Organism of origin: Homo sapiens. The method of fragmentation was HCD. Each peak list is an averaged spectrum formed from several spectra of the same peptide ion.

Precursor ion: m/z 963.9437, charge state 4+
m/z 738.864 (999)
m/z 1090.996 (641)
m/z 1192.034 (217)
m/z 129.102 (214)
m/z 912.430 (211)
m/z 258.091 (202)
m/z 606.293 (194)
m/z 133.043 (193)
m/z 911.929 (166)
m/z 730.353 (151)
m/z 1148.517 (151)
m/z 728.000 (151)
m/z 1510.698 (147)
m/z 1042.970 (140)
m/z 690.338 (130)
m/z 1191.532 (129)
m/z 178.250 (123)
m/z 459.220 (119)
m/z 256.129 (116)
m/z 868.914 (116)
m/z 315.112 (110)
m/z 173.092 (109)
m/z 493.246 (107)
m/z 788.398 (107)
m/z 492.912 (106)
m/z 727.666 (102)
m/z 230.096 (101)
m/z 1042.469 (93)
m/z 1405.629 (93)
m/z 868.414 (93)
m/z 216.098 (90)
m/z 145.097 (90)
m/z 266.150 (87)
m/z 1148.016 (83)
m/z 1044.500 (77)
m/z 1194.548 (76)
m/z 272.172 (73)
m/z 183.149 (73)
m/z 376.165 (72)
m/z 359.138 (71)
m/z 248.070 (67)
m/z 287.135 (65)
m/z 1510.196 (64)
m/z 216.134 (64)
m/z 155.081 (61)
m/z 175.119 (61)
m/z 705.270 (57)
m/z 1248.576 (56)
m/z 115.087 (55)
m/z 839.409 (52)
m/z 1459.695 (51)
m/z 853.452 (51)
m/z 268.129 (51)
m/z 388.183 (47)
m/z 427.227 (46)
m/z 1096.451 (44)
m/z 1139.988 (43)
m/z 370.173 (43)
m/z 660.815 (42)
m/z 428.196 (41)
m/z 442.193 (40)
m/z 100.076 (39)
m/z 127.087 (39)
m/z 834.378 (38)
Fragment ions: 175.119: y1+ +R; 272.172: y2+ +P; 853.452: y7+; 427.227: y7++; 606.293: y10++ +PC[+57.0215]T; 690.338: y12++ +PA; 738.864: y13++ +P; 492.912: y13+++; 788.398: y14++ +V; 868.414: y15++ +C[+57.0215]; 911.929: y16++ +S; 1042.469: y18++ +C[+57.0215]T; 1090.996: y19++ +P; 727.666: y19+++; 1148.016: y20++ +N; 1191.532: y21++ +S; 1510.196: y27++; 173.092: b2+ +AT; 388.183: b4+ +TN; 459.220: b5+ +A; 834.378: b8+ +C[+57.0215]SK; 1459.695: y13-NH3+; 730.353: y13-NH3++; 155.081: b2-H2O+; 256.129: b3-H2O+; 370.173: b4-H2O+; 442.193: b5-NH3+; 145.097: a2+; 216.098: int(TN); 216.134: int(SK); 230.096: int(PC[+57.0215]-CO); 248.070: int(C[+57.0215]S); 258.091: int(PC[+57.0215]); 266.150: int(PPA); 287.135: int(TNA); 315.112: int(GPC[+57.0215]); 359.138: int(PC[+57.0215]T); 376.165: int(C[+57.0215]SK); 428.196: int(IGPC[+57.0215]); 705.270: int(PC[+57.0215]TSC[+57.0215]V); 133.043: imm(C(cam)); 493.246: y13+++ isotope; 728.000: y19+++ isotope; 868.914: y15++ isotope; 912.430: y16++ isotope; 1042.970: y18++ isotope; 1148.517: y20++ isotope; 1192.034: y21++ isotope; 1510.698: y27++ isotope
Putative IDs:
1) ATTNAC[+57.0215]SKPIGPC[+57.0215]LSNPC[+57.0215]TSC[+57.0215]VPPAPC[+57.0215]TPC[+57.0215]APRPR	99%
PTMs: carbamidomethylation on C6, carbamidomethylation on C13, carbamidomethylation on C18, carbamidomethylation on C21, carbamidomethylation on C27 and carbamidomethylation on C30
Formula: C157H258N50O51S6
Taxon: Homo sapiens